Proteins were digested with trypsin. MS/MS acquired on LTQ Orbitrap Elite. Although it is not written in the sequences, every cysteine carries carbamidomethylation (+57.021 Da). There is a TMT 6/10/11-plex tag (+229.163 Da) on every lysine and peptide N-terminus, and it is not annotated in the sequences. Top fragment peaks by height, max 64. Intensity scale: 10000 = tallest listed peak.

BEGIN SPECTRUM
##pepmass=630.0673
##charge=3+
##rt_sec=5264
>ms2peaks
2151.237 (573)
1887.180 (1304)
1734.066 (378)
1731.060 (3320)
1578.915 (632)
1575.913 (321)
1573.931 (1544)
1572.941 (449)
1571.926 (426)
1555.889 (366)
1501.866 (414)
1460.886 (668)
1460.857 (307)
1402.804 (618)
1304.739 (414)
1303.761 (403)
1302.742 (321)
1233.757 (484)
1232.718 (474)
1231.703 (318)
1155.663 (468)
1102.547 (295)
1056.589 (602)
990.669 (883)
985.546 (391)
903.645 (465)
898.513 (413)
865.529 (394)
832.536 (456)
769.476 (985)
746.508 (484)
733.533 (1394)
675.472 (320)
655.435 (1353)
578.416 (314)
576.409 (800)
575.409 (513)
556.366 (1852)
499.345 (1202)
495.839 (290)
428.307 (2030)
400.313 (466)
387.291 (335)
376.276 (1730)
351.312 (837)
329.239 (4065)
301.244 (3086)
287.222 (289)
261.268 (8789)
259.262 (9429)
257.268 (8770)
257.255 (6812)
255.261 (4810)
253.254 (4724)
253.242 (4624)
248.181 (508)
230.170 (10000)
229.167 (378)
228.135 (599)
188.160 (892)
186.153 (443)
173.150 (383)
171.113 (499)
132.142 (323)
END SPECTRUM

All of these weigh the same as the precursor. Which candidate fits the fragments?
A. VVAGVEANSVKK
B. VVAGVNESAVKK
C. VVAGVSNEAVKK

Option B: VVAGVNESAVKK.

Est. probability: 0.99
Peak labels: 228.135 [internal VAG] | 230.170 [tag ion] | 301.244 [a1] | 329.239 [b1] | 376.276 [y1] | 400.313 [a2] | 428.307 [b2] | 495.839 [y5++] | 499.345 [b3] | 556.366 [b4] | 655.435 [b5] | 733.533 [y2] | 769.476 [b6] | 898.513 [b7] | 903.645 [y4] | 985.546 [b8] | 990.669 [y5] | 1056.589 [b9] | 1155.663 [b10] | 1233.757 [y7] | 1460.886 [y10]